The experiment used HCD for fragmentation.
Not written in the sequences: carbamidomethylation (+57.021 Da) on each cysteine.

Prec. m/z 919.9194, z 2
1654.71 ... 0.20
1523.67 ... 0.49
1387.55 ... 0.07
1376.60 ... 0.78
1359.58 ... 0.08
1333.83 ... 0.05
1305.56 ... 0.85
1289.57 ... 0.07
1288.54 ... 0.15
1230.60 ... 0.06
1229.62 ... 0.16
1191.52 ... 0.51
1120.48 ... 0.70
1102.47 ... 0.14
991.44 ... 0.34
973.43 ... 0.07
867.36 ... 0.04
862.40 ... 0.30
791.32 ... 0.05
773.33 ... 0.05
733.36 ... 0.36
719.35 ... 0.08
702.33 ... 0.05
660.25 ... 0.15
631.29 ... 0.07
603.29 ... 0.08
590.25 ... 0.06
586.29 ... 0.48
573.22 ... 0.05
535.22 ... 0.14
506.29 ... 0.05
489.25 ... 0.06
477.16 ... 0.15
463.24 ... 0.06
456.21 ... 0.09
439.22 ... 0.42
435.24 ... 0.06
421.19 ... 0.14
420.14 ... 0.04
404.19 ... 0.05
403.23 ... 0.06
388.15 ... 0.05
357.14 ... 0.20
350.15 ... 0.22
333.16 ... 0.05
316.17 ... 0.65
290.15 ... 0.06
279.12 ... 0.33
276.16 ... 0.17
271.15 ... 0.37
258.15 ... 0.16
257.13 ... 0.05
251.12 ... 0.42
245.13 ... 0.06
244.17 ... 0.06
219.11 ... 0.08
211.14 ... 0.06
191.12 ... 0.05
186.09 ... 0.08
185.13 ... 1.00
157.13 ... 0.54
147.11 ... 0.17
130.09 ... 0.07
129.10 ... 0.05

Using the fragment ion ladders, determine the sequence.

The precursor m/z of 919.9194 at charge 2+ translates to a neutral mass of 1837.824 Da.

y ladder from the C-terminus, baseline water + proton = 19.018:
y1 147.11: +128.09 = K
y2 276.16: +129.05 = E
y3 439.22: +163.06 = Y
y4 586.29: +147.07 = F
y5 733.36: +147.07 = F
y6 862.40: +129.04 = E
y7 991.44: +129.04 = E
y8 1120.48: +129.04 = E
y9 1191.52: +71.04 = A
y10 1305.56: +114.04 = N
y11 1376.60: +71.04 = A
y12 1523.67: +147.07 = F
y13 1654.71: +131.04 = M
From the final y ion to the full peptide (MH+): 184.12 = a gap consistent with A + L/I

b ions in order from the N-terminus, measured from a proton (1.007):
b2 185.13: +184.12 = a gap consistent with A + L/I
b3 316.17: +131.04 = M
b4 463.24: +147.07 = F
b? 719.35: +256.11 = tentatively Q + Q

Combined: [gap 184.12]MFANAEEEFFYEK. These steps give only the mass of each gap.

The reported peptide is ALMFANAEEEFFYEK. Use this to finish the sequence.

- AL: calculated 184.121, observed 184.12
Calculated mass 1837.823 Da; observed 1837.824 Da.

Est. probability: 99%
Interpreted peaks:
y1-H2O: 129.10
y1-NH3: 130.09
y1: 147.11
a2: 157.13
b2: 185.13
int(AN): 186.09
int(FA-CO): 191.12
int(FA): 219.11
int(LM): 245.13
int(MF-CO): 251.12
int(ANA): 257.13
y2-H2O: 258.15
y2: 276.16
int(MF): 279.12
b3: 316.17
int(FAN): 333.16
int(MFA): 350.15
int(FANA): 404.19
a4: 435.24
y3: 439.22
b4: 463.24
y4: 586.29
b6-NH3: 631.29
b7-NH3: 702.33
b7: 719.35
y5: 733.36
y6: 862.40
y7-H2O: 973.43
y7: 991.44
y8-H2O: 1102.47
y8: 1120.48
y9: 1191.52
y10-NH3: 1288.54
y10: 1305.56
y11-NH3: 1359.58
y11: 1376.60
y12: 1523.67
y13: 1654.71